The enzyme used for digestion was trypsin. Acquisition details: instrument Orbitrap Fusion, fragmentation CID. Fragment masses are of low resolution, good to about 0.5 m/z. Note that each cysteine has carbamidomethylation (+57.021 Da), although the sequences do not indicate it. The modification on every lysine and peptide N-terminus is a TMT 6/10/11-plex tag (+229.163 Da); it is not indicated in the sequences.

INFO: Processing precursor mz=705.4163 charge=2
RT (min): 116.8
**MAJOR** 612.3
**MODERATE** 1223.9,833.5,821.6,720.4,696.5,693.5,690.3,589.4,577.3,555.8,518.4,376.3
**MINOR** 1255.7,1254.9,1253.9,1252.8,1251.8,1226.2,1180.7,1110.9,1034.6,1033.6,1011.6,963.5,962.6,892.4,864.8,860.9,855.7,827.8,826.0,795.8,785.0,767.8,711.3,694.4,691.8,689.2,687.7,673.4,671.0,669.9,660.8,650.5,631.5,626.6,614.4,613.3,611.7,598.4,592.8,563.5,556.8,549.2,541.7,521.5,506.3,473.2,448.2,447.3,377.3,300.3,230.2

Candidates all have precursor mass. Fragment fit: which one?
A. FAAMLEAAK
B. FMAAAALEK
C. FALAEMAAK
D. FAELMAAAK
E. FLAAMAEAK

D, i.e. FAELMAAAK.

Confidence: secure
Ions assigned: 376.3 (y1), 377.3 (b1), 447.3 (y2), 448.2 (b2), 518.4 (y3), 577.3 (b3), 589.4 (y4), 690.3 (b4), 696.5 (precursor-H2O^2), 720.4 (y5), 821.6 (b5), 833.5 (y6), 892.4 (b6), 962.6 (y7), 963.5 (b7), 1033.6 (y8), 1034.6 (b8)